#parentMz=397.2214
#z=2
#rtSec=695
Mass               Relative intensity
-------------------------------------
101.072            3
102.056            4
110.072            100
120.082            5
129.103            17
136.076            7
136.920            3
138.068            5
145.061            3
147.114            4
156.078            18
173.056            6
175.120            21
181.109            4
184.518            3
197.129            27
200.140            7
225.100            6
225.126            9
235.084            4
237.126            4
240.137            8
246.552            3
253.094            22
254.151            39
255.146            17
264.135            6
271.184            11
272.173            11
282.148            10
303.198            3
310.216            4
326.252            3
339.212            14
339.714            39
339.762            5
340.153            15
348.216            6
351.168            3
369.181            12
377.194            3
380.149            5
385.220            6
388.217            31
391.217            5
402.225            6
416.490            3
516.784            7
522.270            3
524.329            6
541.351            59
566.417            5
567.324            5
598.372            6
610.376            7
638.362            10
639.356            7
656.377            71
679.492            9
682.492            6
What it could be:
1. HDGLVPR - strong
Modifications: none
Molecular formula: C34H56N12O10
Calculated mass: 792.4242 Da
Precursor mass error: +5.0 ppm
Bond coverage: 4 of 6
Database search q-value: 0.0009
From protein: Indolepyruvate oxidoreductase subunit IorA (GFC01_08635, A0A6N7IQJ6)
Protein positions: 354-360
Measured neutral mass: 792.428 Da
Order not fixed by the main ion series: G3-V5
Fragment annotation: 175.120: y1 +R, 272.173: y2 +P, 541.351: y5 +GLV, 656.377: y6 +D, 253.094: b2 +HD, 522.270: b5 +GLV, 255.146: y2-NH3, 638.362: y6-H2O, 639.356: y6-NH3, 235.084: b2-H2O, 225.100: a2, 388.217: parent-H2O++, 145.061: int. DG-CO, 173.056: int. DG, 197.129: int. VP, 310.216: int. LVP, 110.072: Imm-H

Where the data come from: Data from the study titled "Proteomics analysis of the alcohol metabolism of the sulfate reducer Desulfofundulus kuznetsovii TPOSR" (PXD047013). The specimen is from Desulfofundulus sp. TPOSR. The enzyme used for digestion was trypsin. These are HCD spectra acquired on Orbitrap Exploris 480.